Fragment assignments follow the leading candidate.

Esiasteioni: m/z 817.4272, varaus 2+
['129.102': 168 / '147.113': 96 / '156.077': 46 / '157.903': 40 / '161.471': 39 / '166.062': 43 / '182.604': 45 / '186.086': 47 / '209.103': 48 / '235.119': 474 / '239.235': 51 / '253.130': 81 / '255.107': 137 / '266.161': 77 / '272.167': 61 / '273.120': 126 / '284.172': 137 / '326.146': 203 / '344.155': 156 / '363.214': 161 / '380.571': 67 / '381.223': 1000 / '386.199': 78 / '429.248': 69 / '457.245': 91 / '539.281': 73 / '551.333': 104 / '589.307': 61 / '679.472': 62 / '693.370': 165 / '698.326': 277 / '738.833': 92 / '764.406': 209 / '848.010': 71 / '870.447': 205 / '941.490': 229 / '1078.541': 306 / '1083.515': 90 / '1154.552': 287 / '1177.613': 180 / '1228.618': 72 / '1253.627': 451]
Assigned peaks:
| m/z | ion |
|---|---|
| 147.113 | y1 |
| 284.172 | y2 |
| 381.223 | y3 |
| 551.333 | y5 |
| 870.447 | y8 |
| 941.490 | y9 |
| 1078.541 | y10 |
| 1177.613 | y11 |
| 589.307 | y11++ |
| 186.086 | b2 |
| 273.120 | b3 |
| 344.155 | b4 |
| 457.245 | b5 |
| 693.370 | b7 |
| 764.406 | b8 |
| 1083.515 | b11 |
| 1154.552 | b12 |
| 1253.627 | b13 |
| 129.102 | y1-H2O |
| 266.161 | y2-H2O |
| 363.214 | y3-H2O |
| 255.107 | b3-H2O |
| 326.146 | b4-H2O |
| 539.281 | b6-NH3 |
| 429.248 | a5 |
| 209.103 | HA internal |
| 235.119 | PH internal |
What it could be:
- ANSAIVHAGFDAVPHK (99%)
Modified residues: none
Elemental formula: C73H112N22O21
Error: +1.6 ppm
Share of listed intensity explained: 83%
Backbone bonds with an ion: 12 of 15
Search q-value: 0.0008
Protein: FAD dependent oxidoreductase (HMP0721_2298, E6MJW3)
Protein positions: 64-79
Organism: Pseudoramibacter alactolyticus
Order taken from the database: A1-N2, G9-D11

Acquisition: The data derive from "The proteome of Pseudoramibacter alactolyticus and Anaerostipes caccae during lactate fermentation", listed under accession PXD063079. Organisms in this study: Anaerostipes caccae and Pseudoramibacter alactolyticus. Sample details: material: cells; time: mid-exponential phase. Peptides were generated by digestion with trypsin. The spectra come from Q Exactive, and fragmentation was by HCD.